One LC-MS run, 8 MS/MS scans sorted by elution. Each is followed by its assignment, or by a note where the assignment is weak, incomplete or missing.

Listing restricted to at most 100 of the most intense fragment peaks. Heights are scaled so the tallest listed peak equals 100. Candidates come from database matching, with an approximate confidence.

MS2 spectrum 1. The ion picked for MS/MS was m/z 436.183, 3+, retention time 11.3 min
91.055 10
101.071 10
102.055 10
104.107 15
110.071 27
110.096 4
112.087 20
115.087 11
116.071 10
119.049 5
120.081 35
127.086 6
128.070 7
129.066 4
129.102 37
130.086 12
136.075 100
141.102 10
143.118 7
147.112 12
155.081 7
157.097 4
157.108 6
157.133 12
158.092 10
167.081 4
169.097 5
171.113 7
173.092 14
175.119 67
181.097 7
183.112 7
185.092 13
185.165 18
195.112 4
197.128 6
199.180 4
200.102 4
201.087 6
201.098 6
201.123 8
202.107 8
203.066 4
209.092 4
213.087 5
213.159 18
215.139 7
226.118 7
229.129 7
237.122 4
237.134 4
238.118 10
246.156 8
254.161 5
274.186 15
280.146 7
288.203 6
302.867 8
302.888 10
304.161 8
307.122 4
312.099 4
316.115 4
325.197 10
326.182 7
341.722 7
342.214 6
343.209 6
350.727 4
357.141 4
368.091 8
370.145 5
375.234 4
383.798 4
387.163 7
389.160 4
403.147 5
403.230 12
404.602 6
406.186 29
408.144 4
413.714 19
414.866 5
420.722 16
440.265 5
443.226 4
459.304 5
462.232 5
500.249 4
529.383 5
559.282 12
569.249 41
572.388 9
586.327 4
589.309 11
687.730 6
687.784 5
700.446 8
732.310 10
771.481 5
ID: AEDSATYYC(cam)AR (90%)
PTMs: carbamidomethylation on C9; Matched intensity: 33%; Stretches of unproven order: A1-E2, A5-T6
Assigned peaks: 175.12 y1; 246.16 y2; 406.19 y3; 569.25 y4; 732.31 y5; 201.09 b2; 316.12 b3; 403.15 b4; 157.11 y1-H2O; 158.09 y1-NH3; 229.13 y2-NH3; 389.16 y3-NH3; 173.09 a2; 102.06 imm(E); 112.09 imm(R-NH3); 136.08 imm(Y)

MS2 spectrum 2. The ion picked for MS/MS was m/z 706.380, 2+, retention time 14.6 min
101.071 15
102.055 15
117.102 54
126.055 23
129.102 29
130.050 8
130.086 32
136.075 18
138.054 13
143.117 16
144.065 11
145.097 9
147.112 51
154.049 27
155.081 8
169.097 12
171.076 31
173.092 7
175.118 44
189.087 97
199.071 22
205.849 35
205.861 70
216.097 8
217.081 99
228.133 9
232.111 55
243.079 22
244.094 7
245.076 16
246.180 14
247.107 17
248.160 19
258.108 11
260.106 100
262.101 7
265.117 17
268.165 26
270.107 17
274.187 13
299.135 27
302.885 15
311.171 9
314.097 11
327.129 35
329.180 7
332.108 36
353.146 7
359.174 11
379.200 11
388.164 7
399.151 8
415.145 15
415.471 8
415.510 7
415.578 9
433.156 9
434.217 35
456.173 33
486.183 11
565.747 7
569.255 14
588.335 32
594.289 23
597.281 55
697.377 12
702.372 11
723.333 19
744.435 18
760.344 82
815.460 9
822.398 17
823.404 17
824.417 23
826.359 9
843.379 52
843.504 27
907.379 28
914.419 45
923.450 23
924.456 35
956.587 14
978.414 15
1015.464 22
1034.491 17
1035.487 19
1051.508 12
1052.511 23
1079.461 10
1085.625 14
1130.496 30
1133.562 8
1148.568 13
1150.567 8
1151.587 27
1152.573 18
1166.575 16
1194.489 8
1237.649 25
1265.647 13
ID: (+26)-DGQELQIADRIK (50%); something unlisted (50%)
Assigned peaks: 147.11 y1; 843.50 y7; 956.59 y8; 1085.63 y9; 199.07 b2; 327.13 b3; 456.17 b4; 569.26 b5; 1265.65 b11; 129.10 y1-H2O; 130.09 y1-NH3; 171.08 a2; 299.14 a3; 1237.65 a11; 697.38 precursor-H2O^2; 101.07 imm(Q); 102.06 imm(E)

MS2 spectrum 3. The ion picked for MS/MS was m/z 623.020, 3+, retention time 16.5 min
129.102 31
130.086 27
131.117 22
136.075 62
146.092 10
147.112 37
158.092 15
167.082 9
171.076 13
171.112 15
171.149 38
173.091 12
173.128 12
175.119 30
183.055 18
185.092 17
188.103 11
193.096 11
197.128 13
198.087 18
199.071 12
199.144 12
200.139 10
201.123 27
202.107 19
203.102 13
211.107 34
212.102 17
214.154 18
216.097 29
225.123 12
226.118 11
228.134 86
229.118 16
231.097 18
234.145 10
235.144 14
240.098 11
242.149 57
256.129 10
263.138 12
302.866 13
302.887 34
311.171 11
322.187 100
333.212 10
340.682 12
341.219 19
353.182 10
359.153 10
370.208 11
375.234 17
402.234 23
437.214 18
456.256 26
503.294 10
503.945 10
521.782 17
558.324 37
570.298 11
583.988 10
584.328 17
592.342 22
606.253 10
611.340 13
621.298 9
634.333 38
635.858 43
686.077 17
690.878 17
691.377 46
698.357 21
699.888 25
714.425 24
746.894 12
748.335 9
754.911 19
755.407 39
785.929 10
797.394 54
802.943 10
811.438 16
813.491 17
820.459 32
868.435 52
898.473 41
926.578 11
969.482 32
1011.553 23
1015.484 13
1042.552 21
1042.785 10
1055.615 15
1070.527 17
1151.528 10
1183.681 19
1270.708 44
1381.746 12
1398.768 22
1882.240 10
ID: VQLQQSGAELVRPGASVK (99%)
PTMs: none; Matched intensity: 36%; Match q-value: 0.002; Stretches of unproven order: V1-Q2, G7-A8, P13-A15
Assigned peaks: 147.11 y1; 333.21 y3; 558.32 y6; 714.43 y7; 813.49 y8; 926.58 y9; 1055.62 y10; 1183.68 y12; 592.34 y12^2; 1270.71 y13; 635.86 y13^2; 1398.77 y14; 699.89 y14^2; 820.46 y16^2; 228.13 b2; 341.22 b3; 811.44 b16^2; 129.10 y1-H2O; 130.09 y1-NH3; 1381.75 y14-NH3; 690.88 y14-H2O^2; 691.38 y14-NH3^2; 754.91 y15-H2O^2; 755.41 y15-NH3^2; 211.11 b2-NH3; 200.14 a2; 198.09 int(SGA-H2O); 216.10 int(SGA); 226.12 int(PGA); 370.21 int(QLQ)

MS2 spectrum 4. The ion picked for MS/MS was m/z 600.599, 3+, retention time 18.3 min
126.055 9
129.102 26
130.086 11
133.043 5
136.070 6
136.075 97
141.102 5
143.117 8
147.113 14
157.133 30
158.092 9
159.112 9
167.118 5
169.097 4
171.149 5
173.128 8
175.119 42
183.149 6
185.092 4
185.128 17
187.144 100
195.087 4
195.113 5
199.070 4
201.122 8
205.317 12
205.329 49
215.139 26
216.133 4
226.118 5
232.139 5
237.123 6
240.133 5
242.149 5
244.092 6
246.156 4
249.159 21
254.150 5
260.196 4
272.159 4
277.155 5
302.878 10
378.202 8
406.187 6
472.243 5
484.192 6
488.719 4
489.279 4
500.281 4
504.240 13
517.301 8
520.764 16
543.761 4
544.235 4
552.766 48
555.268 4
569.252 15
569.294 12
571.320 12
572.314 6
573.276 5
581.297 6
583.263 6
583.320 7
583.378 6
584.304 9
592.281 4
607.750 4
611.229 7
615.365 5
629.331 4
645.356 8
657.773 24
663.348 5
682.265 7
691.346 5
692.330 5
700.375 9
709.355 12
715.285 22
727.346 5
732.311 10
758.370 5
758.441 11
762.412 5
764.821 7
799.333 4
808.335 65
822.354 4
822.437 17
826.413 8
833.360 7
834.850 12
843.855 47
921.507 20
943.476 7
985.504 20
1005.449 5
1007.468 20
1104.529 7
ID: IASVDTADTATYYC(cam)AR plus a sodium ion in place of a proton (+21.982 Da), site not determined (90%)
Assigned peaks: 175.12 y1; 246.16 y2; 406.19 y3; 569.25 y4; 732.31 y5; 833.36 y6; 1005.45 y8; 657.77 y11^2; 715.29 y12^2; 764.82 y13^2; 808.34 y14^2; 843.86 y15^2; 185.13 b2; 272.16 b3; 158.09 y1-NH3; 799.33 y14-H2O^2; 834.85 y15-H2O^2; 167.12 b2-H2O; 254.15 b3-H2O; 569.29 b6-H2O; 157.13 a2; 133.04 imm(C(cam)); 136.08 imm(Y)

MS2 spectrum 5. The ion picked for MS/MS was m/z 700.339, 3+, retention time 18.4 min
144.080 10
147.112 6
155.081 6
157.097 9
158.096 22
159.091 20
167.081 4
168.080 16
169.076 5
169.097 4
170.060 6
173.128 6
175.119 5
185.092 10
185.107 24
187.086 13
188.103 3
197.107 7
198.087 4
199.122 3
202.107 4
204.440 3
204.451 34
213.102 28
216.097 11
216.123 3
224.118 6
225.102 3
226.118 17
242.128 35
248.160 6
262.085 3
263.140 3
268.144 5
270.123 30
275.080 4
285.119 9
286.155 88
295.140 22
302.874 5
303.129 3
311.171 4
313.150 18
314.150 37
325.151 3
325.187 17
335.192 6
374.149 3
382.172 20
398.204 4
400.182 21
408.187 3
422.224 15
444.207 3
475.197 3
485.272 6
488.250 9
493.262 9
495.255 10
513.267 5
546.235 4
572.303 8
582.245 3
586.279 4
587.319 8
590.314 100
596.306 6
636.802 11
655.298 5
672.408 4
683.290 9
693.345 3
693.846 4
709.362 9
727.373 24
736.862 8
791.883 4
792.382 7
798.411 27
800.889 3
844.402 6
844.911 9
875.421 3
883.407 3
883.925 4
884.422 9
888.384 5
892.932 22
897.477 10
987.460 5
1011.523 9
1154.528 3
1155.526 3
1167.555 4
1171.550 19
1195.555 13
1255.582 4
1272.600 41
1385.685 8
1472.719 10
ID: unassigned

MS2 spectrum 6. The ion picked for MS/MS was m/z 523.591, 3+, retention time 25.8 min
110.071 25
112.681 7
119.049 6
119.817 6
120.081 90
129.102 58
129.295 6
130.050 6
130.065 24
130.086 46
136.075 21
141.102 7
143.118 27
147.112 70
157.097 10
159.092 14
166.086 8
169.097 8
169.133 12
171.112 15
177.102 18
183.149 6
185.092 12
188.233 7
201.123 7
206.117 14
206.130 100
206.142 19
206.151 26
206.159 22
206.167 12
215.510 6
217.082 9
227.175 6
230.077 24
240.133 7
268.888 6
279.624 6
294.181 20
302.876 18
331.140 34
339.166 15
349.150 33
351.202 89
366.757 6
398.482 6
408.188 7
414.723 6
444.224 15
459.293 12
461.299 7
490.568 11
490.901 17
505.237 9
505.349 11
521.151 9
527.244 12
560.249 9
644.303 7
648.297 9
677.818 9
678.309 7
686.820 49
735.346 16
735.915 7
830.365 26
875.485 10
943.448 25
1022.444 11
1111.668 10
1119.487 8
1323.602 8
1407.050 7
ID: VPSENVLGEVGDGFK and a sodium ion in place of a proton (+21.982 Da), position not fixed by the fragments (90%)
Assigned peaks: 147.11 y1; 294.18 y2; 351.20 y3; 644.30 y6; 830.37 y8; 943.45 y9; 686.82 y13^2; 735.35 y14^2; 490.57 y14^3; 527.24 b5; 129.10 y1-H2O; 130.09 y1-NH3; 677.82 y13-H2O^2; 678.31 y13-NH3^2; 169.13 a2; 120.08 imm(F); 490.90 y14^3 13C

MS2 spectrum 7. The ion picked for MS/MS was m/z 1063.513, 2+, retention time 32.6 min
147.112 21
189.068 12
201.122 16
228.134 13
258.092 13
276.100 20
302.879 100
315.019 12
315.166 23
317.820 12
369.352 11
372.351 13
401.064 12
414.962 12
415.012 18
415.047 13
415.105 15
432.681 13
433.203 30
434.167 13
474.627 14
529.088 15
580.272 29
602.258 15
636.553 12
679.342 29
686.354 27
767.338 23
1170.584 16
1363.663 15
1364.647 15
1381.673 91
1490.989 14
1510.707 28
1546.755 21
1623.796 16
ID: GMSLNLEPDNVGVVVFGNDK with a sodium ion in place of a proton (+21.982 Da); the site is not settled (40%); something unlisted (60%)
Assigned peaks: 147.11 y1; 433.20 y4; 580.27 y5; 679.34 y6; 1381.67 y13; 1510.71 y14; 1623.80 y15; 189.07 b2; 276.10 b3; 1546.76 b15; 1363.66 y13-H2O; 1364.65 y13-NH3; 258.09 b3-H2O; 201.12 int(SL); 228.13 int(LN); 315.17 int(SLN); 434.17 int(FGND)

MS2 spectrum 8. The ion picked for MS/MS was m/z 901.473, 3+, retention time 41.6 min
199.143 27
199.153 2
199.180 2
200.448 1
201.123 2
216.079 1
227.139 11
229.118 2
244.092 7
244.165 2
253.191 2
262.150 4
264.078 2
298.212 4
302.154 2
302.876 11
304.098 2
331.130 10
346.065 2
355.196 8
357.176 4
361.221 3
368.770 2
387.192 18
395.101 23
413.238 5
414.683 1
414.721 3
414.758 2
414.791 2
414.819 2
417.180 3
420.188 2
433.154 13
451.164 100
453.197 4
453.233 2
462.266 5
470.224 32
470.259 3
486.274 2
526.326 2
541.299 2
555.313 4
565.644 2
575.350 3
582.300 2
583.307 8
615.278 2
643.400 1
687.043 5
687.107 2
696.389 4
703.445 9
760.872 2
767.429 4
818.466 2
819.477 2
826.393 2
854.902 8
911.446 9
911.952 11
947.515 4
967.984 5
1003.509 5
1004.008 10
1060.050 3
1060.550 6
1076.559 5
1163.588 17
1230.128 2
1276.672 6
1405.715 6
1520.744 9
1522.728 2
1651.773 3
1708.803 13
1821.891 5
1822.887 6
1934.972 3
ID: FEIKITFRPDSADGMLLYNGQKR isolated at M+3 (60%); something unlisted (40%)
Assigned peaks: 1405.72 b12; 1520.74 b13; 760.87 b13^2; 1708.80 b15; 854.90 b15^2; 1821.89 b16; 911.45 b16^2; 1934.97 b17; 967.98 b17^2; 911.95 b16^2 13C; 1822.89 b16 13C

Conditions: The sample originates from Mus musculus. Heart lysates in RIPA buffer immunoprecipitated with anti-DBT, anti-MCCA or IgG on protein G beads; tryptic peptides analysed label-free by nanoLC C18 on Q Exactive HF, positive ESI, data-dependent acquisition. Sample conditions: genotype: wild type; treatment: IgG control pull-down. The digestion used trypsin. Spectra were acquired by HCD fragmentation.